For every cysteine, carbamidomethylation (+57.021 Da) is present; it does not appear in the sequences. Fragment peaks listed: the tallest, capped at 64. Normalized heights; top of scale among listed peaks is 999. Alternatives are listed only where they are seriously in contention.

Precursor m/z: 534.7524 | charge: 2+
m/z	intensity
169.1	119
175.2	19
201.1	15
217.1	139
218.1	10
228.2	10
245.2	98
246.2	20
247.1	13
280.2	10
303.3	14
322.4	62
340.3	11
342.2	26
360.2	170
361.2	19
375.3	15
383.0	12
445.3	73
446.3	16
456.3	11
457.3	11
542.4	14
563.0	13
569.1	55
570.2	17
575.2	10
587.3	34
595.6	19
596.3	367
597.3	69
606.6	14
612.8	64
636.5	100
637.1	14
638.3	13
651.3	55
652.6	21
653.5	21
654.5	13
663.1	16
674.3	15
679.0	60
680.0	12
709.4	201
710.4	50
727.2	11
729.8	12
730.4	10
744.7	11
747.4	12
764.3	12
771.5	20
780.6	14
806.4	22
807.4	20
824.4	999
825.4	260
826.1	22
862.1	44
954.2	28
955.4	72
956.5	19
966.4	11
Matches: {"LMDLNCFR": 0.99}
Calculated monoisotopic mass: 1067.4892 Da
Mass error: +1.0 ppm
Bond coverage: 6 of 7
Order taken from the database: F7-R8
Assigned peaks: 824.4 y6, 596.3 y4, 825.4 y6 isotope, 709.4 y5, 360.2 b3, 217.1 a2, 245.2 b2, 445.3 a4, 955.4 y7, 597.3 y4 isotope, 322.4 y2, 710.4 y5 isotope, 587.3 b5, 342.2 b3-H2O, 806.4 y6-H2O, 361.2 b3 isotope, 956.5 y7 isotope

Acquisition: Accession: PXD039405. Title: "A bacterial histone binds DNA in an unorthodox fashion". The sample: organism: Bdellovibrio bacteriovorus; material: cells; extract: sucrose gradient top fraction (soluble cytosolic proteins); method: LTQ Orbitrap Velos, CID, 120 min stepped gradient. The protease used was trypsin. Note that fragmentation was by CID. Fragment tolerance: 0.5 m/z.